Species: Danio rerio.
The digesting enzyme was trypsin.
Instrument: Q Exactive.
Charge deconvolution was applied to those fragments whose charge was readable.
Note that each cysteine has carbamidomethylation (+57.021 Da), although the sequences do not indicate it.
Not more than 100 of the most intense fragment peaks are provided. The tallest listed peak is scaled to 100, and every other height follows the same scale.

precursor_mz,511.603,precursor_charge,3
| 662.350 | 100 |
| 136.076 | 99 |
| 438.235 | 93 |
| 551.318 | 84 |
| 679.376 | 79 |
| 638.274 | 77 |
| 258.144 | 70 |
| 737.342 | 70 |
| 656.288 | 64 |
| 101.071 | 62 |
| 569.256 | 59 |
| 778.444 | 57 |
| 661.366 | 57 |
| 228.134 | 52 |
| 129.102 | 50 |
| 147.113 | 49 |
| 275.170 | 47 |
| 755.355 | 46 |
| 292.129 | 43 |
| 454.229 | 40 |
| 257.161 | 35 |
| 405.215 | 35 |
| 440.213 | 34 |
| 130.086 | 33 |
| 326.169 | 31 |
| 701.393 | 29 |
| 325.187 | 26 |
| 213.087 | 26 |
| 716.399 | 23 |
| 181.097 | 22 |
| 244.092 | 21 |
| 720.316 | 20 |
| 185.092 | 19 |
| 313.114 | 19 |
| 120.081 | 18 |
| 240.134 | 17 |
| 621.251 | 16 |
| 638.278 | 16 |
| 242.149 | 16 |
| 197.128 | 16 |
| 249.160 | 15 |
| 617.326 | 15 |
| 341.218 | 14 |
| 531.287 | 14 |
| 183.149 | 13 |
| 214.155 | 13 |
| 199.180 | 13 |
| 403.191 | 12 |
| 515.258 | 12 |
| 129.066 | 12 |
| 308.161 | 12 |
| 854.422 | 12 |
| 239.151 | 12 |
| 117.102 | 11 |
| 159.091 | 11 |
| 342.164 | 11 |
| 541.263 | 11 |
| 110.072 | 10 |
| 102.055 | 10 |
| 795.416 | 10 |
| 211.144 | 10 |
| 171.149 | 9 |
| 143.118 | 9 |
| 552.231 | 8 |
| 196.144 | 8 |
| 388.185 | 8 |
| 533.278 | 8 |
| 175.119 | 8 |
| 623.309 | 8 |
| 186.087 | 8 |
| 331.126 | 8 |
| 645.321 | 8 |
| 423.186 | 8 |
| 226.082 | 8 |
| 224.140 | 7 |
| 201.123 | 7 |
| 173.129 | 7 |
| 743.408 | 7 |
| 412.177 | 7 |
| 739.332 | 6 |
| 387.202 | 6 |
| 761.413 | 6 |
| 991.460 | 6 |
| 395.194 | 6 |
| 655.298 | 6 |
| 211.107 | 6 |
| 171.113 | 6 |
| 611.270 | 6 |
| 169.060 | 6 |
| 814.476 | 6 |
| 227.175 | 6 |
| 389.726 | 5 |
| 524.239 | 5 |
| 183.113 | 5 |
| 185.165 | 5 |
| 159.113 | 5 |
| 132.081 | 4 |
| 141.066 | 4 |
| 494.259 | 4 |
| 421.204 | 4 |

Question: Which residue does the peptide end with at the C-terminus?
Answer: Lysine (K).

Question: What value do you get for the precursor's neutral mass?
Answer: The calculation (m/z − 1.00728) × 3 returns 1531.787 Da.

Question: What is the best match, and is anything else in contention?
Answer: DPLNESVVQLYQK (0.95)

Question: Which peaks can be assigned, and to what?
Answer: 101.071 (imm Q), 102.055 (imm E), 129.102 (y1-18), 130.086 (y1-17), 136.076 (imm Y), 147.113 (y1), 183.149 (PL-28 internal), 185.092 (a2), 211.107 (y3-17^2+), 211.144 (PL internal), 213.087 (b2), 214.155 (QL-28 internal), 226.082 (NE-18 internal), 228.134 (LN internal), 242.149 (QL internal), 244.092 (NE internal), 257.161 (y2-18), 258.144 (y2-17), 275.170 (y2), 292.129 (YQ internal), 308.161 (b3-18), 313.114 (NES-18 internal), 325.187 (PLN internal), 326.169 (b3), 331.126 (NES internal), 341.218 (VQL internal), 389.726 (y6^2+), 405.215 (QLY internal), 421.204 (y3-17), 423.186 (b4-17), 438.235 (y3), 440.213 (b4), 454.229 (PLNE internal), 541.263 (a5), 551.318 (y4), 552.231 (b5-17), 569.256 (b5), 638.278 (b6-18), 656.288 (b6), 662.350 (y5-17), 679.376 (y5), 737.342 (b7-18), 755.355 (b7), 761.413 (y6-17), 778.444 (y6), 854.422 (b8)

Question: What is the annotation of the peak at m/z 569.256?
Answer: m/z: 569.256 | Ion: b5 | Description: the first 5 residues (DPLNE), charge 1+

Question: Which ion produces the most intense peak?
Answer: The ion at m/z 662.350 is y5-17, corresponding to the last 5 residues (QLYQK), charge 1+ after loss of ammonia.